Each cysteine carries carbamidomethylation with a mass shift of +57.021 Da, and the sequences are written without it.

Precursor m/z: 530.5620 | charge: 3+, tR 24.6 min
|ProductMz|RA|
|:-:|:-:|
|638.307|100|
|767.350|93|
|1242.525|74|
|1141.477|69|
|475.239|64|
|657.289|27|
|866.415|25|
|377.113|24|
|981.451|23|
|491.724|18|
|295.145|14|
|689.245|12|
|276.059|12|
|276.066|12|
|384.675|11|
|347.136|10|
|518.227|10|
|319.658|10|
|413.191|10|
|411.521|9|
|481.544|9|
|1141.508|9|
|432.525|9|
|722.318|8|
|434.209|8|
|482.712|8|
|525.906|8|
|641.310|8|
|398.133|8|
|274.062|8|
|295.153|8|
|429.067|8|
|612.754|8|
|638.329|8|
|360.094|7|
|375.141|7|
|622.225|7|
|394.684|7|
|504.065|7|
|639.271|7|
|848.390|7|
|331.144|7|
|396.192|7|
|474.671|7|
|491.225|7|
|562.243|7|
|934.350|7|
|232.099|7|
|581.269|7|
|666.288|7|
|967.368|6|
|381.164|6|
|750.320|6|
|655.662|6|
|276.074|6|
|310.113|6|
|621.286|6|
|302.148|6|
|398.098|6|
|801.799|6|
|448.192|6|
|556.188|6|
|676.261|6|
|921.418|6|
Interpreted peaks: 276.066 (CD internal), 295.153 (y2-NH3), 319.658 (y4++), 377.113 (TCD internal), 475.239 (y3), 482.712 (y7-NH3++), 491.225 (y7++), 562.243 (y8-H2O++), 612.754 (y9-H2O++), 621.286 (y4-NH3), 638.307 (y4), 657.289 (y10++), 750.320 (y5-NH3), 767.350 (y5), 848.390 (y6-H2O), 866.415 (y6), 934.350 (b8-H2O), 981.451 (y7), 1141.477 (y8), 1242.525 (y9)
Peptide: EFATCDVEYYHR
Match confidence: 99%
Lower-ranked matches: -
PTMs: only the fixed ones; Molecular formula: C70H96N18O23S; Calculated mass: 1588.6616 Da; Precursor mass error: +1.6 ppm; Measured neutral mass: 1588.664 Da

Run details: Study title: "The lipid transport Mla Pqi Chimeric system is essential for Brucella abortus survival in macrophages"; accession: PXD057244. Organism(s): Brucella abortus. Conditions of this sample: material: cell lysate; extract: Strep-tag affinity pull-down of MpcA (MagStrep XT beads). Proteins were proteolysed with trypsin. Tandem mass spectra were obtained on timsTOF Pro.